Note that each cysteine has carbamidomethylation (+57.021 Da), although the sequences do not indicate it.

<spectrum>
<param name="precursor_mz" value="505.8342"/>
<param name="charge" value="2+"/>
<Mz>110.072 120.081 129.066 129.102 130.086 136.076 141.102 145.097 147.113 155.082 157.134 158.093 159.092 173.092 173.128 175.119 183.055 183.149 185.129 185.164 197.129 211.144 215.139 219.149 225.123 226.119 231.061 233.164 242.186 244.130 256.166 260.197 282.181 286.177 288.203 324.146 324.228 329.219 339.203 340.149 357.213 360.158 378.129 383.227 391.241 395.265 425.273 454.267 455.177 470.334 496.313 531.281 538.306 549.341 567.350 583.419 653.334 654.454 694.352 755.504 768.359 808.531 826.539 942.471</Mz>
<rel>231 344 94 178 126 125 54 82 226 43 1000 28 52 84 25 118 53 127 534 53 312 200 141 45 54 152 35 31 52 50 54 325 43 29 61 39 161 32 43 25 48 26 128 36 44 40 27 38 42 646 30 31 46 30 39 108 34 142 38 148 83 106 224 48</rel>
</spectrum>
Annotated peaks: 147.11 -> y1 | 260.20 -> y2 | 470.33 -> y4 | 583.42 -> y5 | 654.45 -> y6 | 755.50 -> y7 | 826.54 -> y8 | 185.13 -> b2 | 256.17 -> b3 | 357.21 -> b4 | 129.10 -> y1-H2O | 130.09 -> y1-NH3 | 242.19 -> y2-H2O | 808.53 -> y8-H2O | 339.20 -> b4-H2O | 157.13 -> a2 | 329.22 -> a4 | 145.10 -> int. AT-CO | 155.08 -> int. AT-H2O | 173.09 -> int. AT | 183.15 -> int. LP-CO | 211.14 -> int. LP | 226.12 -> int. ATA-H2O | 244.13 -> int. ATA | 282.18 -> int. ALP | 286.18 -> int. LAT | 324.23 -> int. LPI | 383.23 -> int. TALP | 395.27 -> int. ALPI
Top hit: ALATALPILK - likely; ALATALPLLK - long shot
Precursor neutral mass: 1009.654 Da

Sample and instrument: The study's record names Spodoptera frugiperda and Trichoplusia ni. Experimental condition: strain: Sf21; material: cells; extract: tryptic peptides, high pH reversed-phase prefractionated; method: MaxQuant Andromeda peak list, HCD FTMS. Protein cleavage by trypsin. Fragment m/z values are singly charged equivalents where a charge could be assigned, and as recorded otherwise.